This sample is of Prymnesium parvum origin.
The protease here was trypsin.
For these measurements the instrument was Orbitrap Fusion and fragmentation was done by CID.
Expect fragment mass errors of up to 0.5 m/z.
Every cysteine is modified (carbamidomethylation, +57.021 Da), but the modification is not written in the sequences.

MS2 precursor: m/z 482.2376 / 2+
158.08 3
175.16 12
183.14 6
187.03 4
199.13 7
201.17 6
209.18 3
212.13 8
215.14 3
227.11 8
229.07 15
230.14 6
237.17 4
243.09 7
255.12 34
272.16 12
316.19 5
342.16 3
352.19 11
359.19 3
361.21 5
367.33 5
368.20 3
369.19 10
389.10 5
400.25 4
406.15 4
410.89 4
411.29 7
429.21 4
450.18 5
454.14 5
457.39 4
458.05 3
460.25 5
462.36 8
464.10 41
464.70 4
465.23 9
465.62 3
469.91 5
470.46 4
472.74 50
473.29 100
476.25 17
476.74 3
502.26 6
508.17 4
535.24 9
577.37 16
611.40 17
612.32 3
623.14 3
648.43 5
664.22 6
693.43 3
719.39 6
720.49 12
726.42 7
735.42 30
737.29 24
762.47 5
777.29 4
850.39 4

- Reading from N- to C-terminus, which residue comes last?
  Arginine [R].

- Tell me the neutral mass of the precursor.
  962.461 Da, calculated as (m/z − 1.00728) × 2.

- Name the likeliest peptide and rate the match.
  LDSADTSVR 99%

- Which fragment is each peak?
  175.16: y1, 361.21: y3, 462.36: y4, 577.37: y5, 648.43: y6, 735.42: y7, 850.39: y8, 229.07: b2, 316.19: b3, 502.26: b5, 369.19: b4-H2O, 201.17: a2, 473.29: parent-H2O 2+

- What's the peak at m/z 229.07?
  What appears at m/z 229.07 is b2, namely the first 2 residues (LD), charge 1+.

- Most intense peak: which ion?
  Ion: parent-H2O 2+. m/z: 473.29. Corresponds to the whole peptide after loss of water.

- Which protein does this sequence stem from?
  Armadillo repeat-containing protein 8 (AB1Y20_003889, A0AB34J859), residues 168 to 176.